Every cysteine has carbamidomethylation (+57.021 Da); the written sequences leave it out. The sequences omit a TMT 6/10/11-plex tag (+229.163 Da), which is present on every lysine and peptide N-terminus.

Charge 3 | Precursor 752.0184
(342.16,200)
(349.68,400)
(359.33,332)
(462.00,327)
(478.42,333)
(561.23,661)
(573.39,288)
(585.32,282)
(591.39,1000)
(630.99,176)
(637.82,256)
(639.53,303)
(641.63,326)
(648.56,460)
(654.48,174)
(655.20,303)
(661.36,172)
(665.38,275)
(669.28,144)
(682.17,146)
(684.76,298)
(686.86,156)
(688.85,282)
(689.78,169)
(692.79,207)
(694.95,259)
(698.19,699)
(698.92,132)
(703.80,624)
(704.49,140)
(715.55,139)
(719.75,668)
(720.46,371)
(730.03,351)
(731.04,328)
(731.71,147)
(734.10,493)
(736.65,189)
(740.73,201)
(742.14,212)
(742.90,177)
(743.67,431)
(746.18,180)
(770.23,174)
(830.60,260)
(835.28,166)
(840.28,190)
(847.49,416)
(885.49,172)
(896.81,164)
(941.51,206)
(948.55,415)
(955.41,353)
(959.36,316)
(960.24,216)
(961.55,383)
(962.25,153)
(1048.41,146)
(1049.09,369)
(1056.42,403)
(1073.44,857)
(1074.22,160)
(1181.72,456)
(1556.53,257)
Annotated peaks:
m/z 349.68: y6++
m/z 359.33: b1
m/z 462.00: y4
m/z 478.42: y9++
m/z 561.23: y5
m/z 585.32: b3
m/z 591.39: y11++
m/z 648.56: y12++
m/z 698.19: y6
m/z 698.92: b11-H2O++
m/z 743.67: b12++
m/z 746.18: prec-H2O+++
m/z 830.60: b6
m/z 835.28: y16++
m/z 840.28: y8
m/z 847.49: b14++
m/z 896.81: b15++
m/z 941.51: b7-H2O
m/z 948.55: y18++
m/z 955.41: y9
m/z 959.36: b7
m/z 960.24: b7 M+1
m/z 961.55: b16++
m/z 1056.42: b8-NH3
m/z 1073.44: b8
m/z 1181.72: y11
m/z 1556.53: b13
Plausible peptides:
1. EPESASENPEDAAHVEASR | 0.99
PTMs: only the fixed ones | Formula: C89[13C]4H145N26[15N]O38 | Monoisotopic mass: 2253.0348 Da | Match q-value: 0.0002 | Protein: E3 ubiquitin-protein ligase HERC2 (PAPYR_6903, A0ABQ8UH86) | Organism: Paratrimastix pyriformis

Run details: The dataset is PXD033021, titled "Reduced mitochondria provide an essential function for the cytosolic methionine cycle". Biological source: Paratrimastix pyriformis. Recorded for this sample: material: cells; tmt channels: differential centrifugation subcellular fractions (LOPIT). Digestion of the proteins employed trypsin. Fragmentation: CID; instrument: Orbitrap Fusion. Fragments were measured at unit resolution, so match them within 0.5 m/z.